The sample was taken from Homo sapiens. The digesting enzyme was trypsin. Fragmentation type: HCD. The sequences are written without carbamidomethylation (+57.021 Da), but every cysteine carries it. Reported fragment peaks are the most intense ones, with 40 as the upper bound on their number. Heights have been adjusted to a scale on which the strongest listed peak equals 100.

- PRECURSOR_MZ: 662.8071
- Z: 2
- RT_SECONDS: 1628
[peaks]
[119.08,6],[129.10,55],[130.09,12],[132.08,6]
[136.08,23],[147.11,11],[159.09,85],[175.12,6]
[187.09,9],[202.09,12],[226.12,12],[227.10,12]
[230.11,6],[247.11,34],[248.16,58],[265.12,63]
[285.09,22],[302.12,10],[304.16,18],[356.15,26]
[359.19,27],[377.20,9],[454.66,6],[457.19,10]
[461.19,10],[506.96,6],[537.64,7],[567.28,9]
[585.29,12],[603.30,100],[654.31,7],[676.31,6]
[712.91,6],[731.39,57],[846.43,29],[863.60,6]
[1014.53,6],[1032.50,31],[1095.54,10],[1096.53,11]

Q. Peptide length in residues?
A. Residues: 10.

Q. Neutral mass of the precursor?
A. 1323.600 Da, which is the difference m/z − 1.00728 multiplied by 2.

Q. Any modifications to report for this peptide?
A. Yes, it is modified: deamidation on N4.

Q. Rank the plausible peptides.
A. EYWN[Deamidated]KPEETK
Certainty: secure, 99%
Competing matches: nothing close

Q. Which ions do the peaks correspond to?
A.
- 129.10: y1-H2O
- 130.09: y1-NH3
- 136.08: imm Y
- 147.11: y1
- 159.09: imm W
- 227.10: internal-PE
- 248.16: y2
- 265.12: a2
- 302.12: internal-WN[Deamidated]
- 356.15: internal-PEE
- 359.19: y3-H2O
- 377.20: y3
- 457.19: internal-PEET
- 585.29: y5-H2O
- 603.30: y5
- 731.39: y6
- 846.43: y7
- 1032.50: y8